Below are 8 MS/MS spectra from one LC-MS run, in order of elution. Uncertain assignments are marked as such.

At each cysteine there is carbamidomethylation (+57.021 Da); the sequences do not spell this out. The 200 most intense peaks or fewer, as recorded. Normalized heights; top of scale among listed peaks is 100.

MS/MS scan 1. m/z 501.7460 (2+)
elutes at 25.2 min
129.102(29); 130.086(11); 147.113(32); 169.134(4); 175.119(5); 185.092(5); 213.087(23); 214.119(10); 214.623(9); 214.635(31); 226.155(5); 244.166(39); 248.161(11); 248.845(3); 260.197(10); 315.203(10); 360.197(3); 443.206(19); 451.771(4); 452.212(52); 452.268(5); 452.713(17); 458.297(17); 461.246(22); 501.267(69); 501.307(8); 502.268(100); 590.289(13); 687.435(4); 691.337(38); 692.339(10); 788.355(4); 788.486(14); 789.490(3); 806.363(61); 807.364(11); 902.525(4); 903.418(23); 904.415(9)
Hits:
1. VPDTETQGR - near certain
Ions assigned: 175.12 y1 | 360.20 y3 | 461.25 y4 | 590.29 y5 | 691.34 y6 | 806.36 y7 | 903.42 y8 | 452.21 y8++ | 788.36 y7-H2O | 443.21 y8-H2O++ | 169.13 a2 | 185.09 internal PD-CO | 213.09 internal PD | 452.71 y8++ M+1 | 692.34 y6 M+1 | 807.36 y7 M+1 | 904.42 y8 M+1

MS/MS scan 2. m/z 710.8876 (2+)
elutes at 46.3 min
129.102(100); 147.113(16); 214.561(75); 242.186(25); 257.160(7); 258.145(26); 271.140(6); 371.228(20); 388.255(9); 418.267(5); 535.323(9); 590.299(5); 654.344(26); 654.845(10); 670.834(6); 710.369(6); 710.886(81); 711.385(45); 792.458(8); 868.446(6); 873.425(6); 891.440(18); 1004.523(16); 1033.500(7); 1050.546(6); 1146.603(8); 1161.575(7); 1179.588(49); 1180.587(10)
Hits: none found

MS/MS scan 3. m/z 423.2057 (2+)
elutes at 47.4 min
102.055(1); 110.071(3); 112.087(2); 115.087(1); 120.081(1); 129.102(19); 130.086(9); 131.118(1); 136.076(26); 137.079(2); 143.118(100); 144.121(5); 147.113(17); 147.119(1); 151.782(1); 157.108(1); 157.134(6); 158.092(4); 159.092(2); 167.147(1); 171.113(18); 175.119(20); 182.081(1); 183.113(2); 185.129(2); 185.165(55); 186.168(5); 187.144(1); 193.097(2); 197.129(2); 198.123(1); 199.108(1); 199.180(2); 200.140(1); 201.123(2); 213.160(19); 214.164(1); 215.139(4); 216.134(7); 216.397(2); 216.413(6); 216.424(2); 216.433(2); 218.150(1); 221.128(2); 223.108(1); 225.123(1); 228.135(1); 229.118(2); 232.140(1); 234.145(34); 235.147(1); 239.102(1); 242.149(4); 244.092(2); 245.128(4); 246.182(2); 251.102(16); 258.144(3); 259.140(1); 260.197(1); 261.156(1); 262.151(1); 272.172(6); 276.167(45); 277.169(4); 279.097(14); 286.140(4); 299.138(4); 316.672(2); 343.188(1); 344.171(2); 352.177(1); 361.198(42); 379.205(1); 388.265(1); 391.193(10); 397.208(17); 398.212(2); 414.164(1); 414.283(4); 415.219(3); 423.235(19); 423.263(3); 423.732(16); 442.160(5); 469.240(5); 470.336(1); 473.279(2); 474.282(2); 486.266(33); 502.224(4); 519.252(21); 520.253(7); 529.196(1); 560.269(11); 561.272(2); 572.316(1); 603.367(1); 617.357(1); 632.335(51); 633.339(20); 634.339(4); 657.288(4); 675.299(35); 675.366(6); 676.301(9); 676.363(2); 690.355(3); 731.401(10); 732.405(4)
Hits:
1. GLDYYSK - likely
Ions assigned: 147.11 y1 | 234.15 y2 | 397.21 y3 | 560.27 y4 | 675.30 y5 | 171.11 b2 | 286.14 b3 | 129.10 y1-H2O | 130.09 y1-NH3 | 216.13 y2-H2O | 657.29 y5-H2O | 143.12 a2 | 258.14 a3 | 414.16 internal YYS | 442.16 internal DYY | 529.20 internal DYYS | 136.08 imm. Y | 137.08 imm. Y M+1 | 144.12 a2 M+1 | 235.15 y2 M+1 | 398.21 y3 M+1 | 561.27 y4 M+1 | 676.30 y5 M+1

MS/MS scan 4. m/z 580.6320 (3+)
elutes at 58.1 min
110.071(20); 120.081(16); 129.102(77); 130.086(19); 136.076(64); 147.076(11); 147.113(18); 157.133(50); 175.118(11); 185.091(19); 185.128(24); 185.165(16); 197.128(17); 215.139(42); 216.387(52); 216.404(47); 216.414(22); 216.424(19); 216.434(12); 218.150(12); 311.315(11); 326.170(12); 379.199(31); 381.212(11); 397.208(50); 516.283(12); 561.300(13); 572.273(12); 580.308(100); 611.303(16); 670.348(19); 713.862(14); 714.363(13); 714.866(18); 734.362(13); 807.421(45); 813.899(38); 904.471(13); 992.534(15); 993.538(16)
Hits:
1. IAESPSYGKPVTEYAK - near certain
Ions assigned: 147.11 y1 | 218.15 y2 | 381.21 y3 | 611.30 y5 | 807.42 y7 | 992.53 y9 | 670.35 y12++ | 713.86 y13++ | 813.90 y15++ | 185.13 b2 | 129.10 y1-H2O | 130.09 y1-NH3 | 157.13 a2 | 136.08 imm. Y | 714.36 y13++ M+1 | 714.87 y13++ M+2 | 993.54 y9 M+1

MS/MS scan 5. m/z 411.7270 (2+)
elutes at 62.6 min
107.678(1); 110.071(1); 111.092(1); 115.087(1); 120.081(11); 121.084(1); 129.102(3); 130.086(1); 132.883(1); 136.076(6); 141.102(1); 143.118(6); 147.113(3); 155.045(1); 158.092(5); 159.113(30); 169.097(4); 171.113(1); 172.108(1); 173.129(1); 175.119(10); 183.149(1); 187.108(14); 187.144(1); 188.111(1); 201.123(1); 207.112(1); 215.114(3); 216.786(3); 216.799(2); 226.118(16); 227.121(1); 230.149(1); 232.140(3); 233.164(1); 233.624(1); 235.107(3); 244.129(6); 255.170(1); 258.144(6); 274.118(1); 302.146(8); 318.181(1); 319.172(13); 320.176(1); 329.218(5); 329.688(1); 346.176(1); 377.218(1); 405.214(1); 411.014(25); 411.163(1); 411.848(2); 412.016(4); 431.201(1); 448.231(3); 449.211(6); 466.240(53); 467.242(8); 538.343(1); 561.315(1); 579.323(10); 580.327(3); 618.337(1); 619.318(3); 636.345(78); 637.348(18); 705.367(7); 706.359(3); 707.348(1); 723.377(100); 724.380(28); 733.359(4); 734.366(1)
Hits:
1. VSGLFSGR - near certain
Ions assigned: 175.12 y1 | 232.14 y2 | 319.17 y3 | 466.24 y4 | 233.62 y4++ | 579.32 y5 | 636.35 y6 | 723.38 y7 | 187.11 b2 | 244.13 b3 | 158.09 y1-NH3 | 215.11 y2-NH3 | 302.15 y3-NH3 | 448.23 y4-H2O | 449.21 y4-NH3 | 561.32 y5-H2O | 618.34 y6-H2O | 619.32 y6-NH3 | 705.37 y7-H2O | 169.10 b2-H2O | 226.12 b3-H2O | 159.11 a2 | 143.12 internal GL-CO | 171.11 internal GL | 207.11 internal FS-CO | 235.11 internal FS | 258.14 internal SGL | 318.18 internal GLF | 405.21 internal SGLF | 120.08 imm. F | 121.08 imm. F M+1 | 188.11 b2 M+1 | 227.12 b3-H2O M+1 | 320.18 y3 M+1 | 467.24 y4 M+1 | 580.33 y5 M+1 | 637.35 y6 M+1 | 724.38 y7 M+1

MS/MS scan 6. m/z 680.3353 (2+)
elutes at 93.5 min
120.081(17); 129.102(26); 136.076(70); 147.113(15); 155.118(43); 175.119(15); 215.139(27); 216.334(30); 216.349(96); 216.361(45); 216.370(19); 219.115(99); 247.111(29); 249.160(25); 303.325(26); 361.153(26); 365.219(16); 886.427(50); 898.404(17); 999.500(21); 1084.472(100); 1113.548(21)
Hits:
1. M[+15.9949]VNITEQYFAK - very likely
Ions assigned: 147.11 y1 | 365.22 y3 | 886.43 y7 | 999.50 y8 | 1113.55 y9 | 247.11 b2 | 361.15 b3 | 129.10 y1-H2O | 219.12 a2 | 215.14 internal IT | 120.08 imm. F | 136.08 imm. Y

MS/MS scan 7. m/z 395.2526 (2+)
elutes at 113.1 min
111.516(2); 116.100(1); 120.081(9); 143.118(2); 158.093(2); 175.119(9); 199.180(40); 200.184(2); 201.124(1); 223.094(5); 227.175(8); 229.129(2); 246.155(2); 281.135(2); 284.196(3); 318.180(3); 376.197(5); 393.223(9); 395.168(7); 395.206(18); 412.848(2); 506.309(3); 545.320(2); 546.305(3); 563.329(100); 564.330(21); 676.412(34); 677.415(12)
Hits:
1. ILGIFAR - very likely
Ions assigned: 175.12 y1 | 246.16 y2 | 393.22 y3 | 506.31 y4 | 563.33 y5 | 676.41 y6 | 227.18 b2 | 284.20 b3 | 158.09 y1-NH3 | 229.13 y2-NH3 | 376.20 y3-NH3 | 546.31 y5-NH3 | 199.18 a2 | 318.18 internal GIF | 120.08 imm. F | 200.18 a2 M+1 | 564.33 y5 M+1 | 677.42 y6 M+1

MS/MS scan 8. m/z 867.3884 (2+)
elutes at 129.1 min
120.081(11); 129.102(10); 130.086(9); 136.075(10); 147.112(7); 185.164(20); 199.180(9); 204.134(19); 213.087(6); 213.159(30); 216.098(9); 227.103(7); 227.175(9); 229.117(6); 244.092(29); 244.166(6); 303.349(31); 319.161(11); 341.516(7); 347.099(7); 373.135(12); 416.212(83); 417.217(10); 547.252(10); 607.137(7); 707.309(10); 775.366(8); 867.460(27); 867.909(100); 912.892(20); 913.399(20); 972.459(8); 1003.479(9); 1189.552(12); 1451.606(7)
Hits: unknown

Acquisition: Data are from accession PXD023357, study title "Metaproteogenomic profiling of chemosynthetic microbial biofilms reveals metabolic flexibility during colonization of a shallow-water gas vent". Experimental condition: organism: microbial mat metagenome (Epsilon- and Gammaproteobacteria); material: filamentous microbial biofilm; setting: shallow-water marine gas vent, about 3 m depth; extract: total protein, Laemmli buffer and urea, in-gel trypsin digest; method: label-free nanoLC-MS/MS, C18, Q Exactive HF, data-dependent acquisition. The digesting enzyme was trypsin.